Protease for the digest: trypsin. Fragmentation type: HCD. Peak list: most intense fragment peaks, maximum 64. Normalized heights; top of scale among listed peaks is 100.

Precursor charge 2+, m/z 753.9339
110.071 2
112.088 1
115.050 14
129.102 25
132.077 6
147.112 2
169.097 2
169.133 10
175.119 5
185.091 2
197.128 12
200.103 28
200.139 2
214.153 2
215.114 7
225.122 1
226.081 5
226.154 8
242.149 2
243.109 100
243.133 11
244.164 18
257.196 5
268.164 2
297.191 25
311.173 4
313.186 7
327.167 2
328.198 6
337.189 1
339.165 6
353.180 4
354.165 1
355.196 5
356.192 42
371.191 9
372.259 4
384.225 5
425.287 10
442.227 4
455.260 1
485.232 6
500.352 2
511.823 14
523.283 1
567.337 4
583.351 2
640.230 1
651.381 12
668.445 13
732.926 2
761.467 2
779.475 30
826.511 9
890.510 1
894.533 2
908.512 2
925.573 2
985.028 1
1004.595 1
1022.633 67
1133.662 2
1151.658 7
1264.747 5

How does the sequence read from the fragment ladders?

Precursor record: m/z 753.9339 | charge 2+ | neutral mass 1505.853 Da.

Stepping through the y ions from the C-terminus, beginning from water plus a proton (19.018):
y1 147.112: +128.094 = K
y2 244.164: +97.052 = P
y3 372.259: +128.095 = K
y4 500.352: +128.093 = K
y6 668.445: +168.093 = a gap (could be A + P, in either order)
y8 826.511: +158.066 = a gap (could be A + S, or G + T, in either order)
y9 925.573: +99.062 = V
y10 1022.633: +97.060 = P
y11 1151.658: +129.025 = E
y12 1264.747: +113.089 = L/I
MH+ exceeds the last y ion by 242.11, corresponding to a gap (could be E + L/I, or N + Q, in either order)

b ions read from the N-terminal end; the starting point is a proton (1.007):
b? 115.050: +114.043 = a mass that would fit N, or G + G
b? 243.109: +128.059 = Q
b? 356.192: +113.083 = L/I
b? 485.232: +129.040 = E

Putting the steps together: <114.043>QLEPV<158.066><168.093>KKPK. This is not a full sequence. Each L may be isoleucine.

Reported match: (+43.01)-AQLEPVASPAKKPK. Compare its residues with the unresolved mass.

(+43.01)-A weighs 114.043, for the gap of 114.043.
AS weighs 158.069, for the gap of 158.066.
PA weighs 168.090, for the gap of 168.093.
The whole peptide comes to 1505.857 Da, against 1505.853 measured.

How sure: very strong
Fragment ions: 147.112 y(1) +K, 244.164 y(2) +P, 372.259 y(3) +K, 500.352 y(4) +K, 668.445 y(6) +PA, 826.511 y(8) +AS, 925.573 y(9) +V, 1022.633 y(10) +P, 511.823 y(10) 2+, 1151.658 y(11) +E, 1264.747 y(12) +L, 115.050 b(1) +(+43.01)-A, 243.109 b(2) +Q, 356.192 b(3) +L, 485.232 b(4) +E, 129.102 y(1)-H2O, 226.154 y(2)-H2O, 1133.662 y(11)-H2O, 567.337 y(11)-H2O 2+, 226.081 b(2)-NH3, 339.165 b(3)-NH3, 215.114 a(2), 328.198 a(3), 169.097 internal PA, 169.133 internal PV-CO, 185.091 internal SP, 197.128 internal PV, 200.139 internal AK, 214.153 internal QL-CO, 225.122 internal LE-H2O, 242.149 internal QL, 243.133 internal LE, 257.196 internal KK, 268.164 internal PVA, 297.191 internal PAK, 327.167 internal ASPA, 353.180 internal QLE-H2O, 355.196 internal PVAS, 371.191 internal QLE, 384.225 internal SPAK, 425.287 internal PAKK, 523.283 internal PVASPA